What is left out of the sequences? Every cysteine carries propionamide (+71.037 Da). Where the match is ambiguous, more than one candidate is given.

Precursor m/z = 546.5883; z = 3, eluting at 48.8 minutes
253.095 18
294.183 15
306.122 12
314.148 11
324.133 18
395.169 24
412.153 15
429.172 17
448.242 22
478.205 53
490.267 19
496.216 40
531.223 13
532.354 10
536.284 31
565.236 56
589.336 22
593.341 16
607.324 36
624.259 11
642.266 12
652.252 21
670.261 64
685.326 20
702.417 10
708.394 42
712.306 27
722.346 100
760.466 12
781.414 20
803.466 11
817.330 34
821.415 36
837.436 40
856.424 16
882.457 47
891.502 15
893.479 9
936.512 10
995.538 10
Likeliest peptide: HDAATCFVDAGNAFK
Estimated probability: 99%
Precursor error: +7.7 ppm
Matched intensity: 52%
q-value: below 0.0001
Protein: Alpha-soluble NSF attachment protein (NAPA, P54920)
Protein's organism: Homo sapiens
Precursor neutral mass: 1636.743 Da
What each peak is:
253.095 → b2
294.183 → y2
306.122 → b3-H2O
314.148 → AGNA internal
324.133 → b3
395.169 → b4
478.205 → b5-H2O
496.216 → b5
536.284 → y5
607.324 → y6
642.266 → a6
652.252 → b6-H2O
670.261 → b6
722.346 → y7
817.330 → b7
821.415 → y8
Another precursor seems to contribute: KVPQVSTPTLVEVSR/3 at m/z 547.32, with y4 490.267, y5 589.336, y6 702.417, y7 803.466

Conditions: The sample was taken from Homo sapiens. Recorded for this sample: material: cerebral cortex; clinical group: Alzheimer disease; extract: sarkosyl-insoluble fraction. The enzyme used for digestion was trypsin. What were the spectra measured on? timsTOF Pro.